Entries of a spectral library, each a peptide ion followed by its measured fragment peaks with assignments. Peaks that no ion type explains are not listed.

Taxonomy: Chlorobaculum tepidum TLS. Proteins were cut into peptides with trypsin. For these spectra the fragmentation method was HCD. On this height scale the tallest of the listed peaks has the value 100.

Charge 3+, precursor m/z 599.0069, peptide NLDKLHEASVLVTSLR
183.113 (20.15)(internal VT-18) 185.165 (27.56)(internal VL-28) 200.139 (79.44)(a2) 201.123 (58.01)(internal VT) 213.160 (23.94)(internal VL) 223.155 (18.66)(internal LH-28)
228.133 (25.49)(b2) 229.118 (37.82)(internal LD) 251.150 (29.57)(internal LH) 258.144 (15.31)(internal ASV) 425.725 (23.51)(b7^2+) 476.282 (78.17)(y4)
495.752 (31.96)(b9-18^2+) 504.759 (16.92)(b9^2+) 575.351 (85.40)(y5) 688.435 (100.00)(y6) 784.444 (31.37)(y14^2+) 787.501 (23.54)(y7)
874.534 (32.84)(y8) 945.570 (33.35)(y9) 1074.614 (17.87)(y10)
Certainty: 0.99

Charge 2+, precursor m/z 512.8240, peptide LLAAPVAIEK
199.180 (100.00)(a2) 227.175 (56.54)(b2) 268.166 (26.56)(internal APV) 298.213 (21.36)(b3) 389.241 (12.59)(y3) 460.277 (24.84)(y4)
656.398 (68.02)(y6) 727.434 (28.15)(y7) 798.472 (89.70)(y8)
Certainty: 0.99